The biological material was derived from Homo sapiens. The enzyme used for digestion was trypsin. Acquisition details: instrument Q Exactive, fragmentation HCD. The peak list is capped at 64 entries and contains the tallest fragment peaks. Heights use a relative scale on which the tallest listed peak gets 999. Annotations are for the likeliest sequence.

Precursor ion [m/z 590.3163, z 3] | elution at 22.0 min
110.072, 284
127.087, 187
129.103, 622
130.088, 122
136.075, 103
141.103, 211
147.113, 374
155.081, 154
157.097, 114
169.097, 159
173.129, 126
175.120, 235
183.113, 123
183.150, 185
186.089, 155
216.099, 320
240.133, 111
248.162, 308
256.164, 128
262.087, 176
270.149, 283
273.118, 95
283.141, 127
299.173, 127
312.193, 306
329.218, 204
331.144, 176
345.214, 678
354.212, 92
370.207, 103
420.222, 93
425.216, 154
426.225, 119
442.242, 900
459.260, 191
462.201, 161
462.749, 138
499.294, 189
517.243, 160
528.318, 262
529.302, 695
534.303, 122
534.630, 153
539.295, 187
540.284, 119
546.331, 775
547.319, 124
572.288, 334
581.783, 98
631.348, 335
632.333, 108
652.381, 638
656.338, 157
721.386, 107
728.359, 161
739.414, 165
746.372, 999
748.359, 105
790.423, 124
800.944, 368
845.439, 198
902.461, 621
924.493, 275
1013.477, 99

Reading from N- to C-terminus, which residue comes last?
Lysine, K.

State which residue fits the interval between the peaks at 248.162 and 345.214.
The peaks are 97.052 apart, matching proline (P) with residue mass 97.053.

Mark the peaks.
[(147.113, "y1 +K"), (248.162, "y2 +T"), (345.214, "y3 +P"), (459.260, "y4 +N"), (631.348, "y6 +TA"), (746.372, "y7 +D"), (845.439, "y8 +V"), (902.461, "y9 +G"), (442.242, "b5"), (539.295, "b6 +P"), (270.149, "b6^2"), (652.381, "b7 +I"), (739.414, "b8 +S"), (370.207, "b8^2"), (924.493, "b10 +QG"), (462.749, "b10^2"), (129.103, "y1-H2O"), (130.088, "y1-NH3"), (728.359, "y7-H2O"), (183.113, "b2-NH3"), (425.216, "b5-NH3"), (141.103, "internal AP-CO"), (157.097, "internal GV"), (169.097, "internal AP"), (186.089, "internal AN"), (216.099, "internal SQ"), (273.118, "internal SQG"), (283.141, "internal ANP")]

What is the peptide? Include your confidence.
{"KANGAPISQGVDTANPTK": 0.99}

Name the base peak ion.
The ion at m/z 746.372 is y7, corresponding to the last 7 residues (DTANPTK), charge 1+.

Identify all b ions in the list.
b5, b6, b7, b8 and b10.

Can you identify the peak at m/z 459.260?
Peak m/z 459.260 -> y4: the last 4 residues (NPTK), charge 1+.

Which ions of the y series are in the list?
y1, y2, y3, y4, y6, y7, y8 and y9.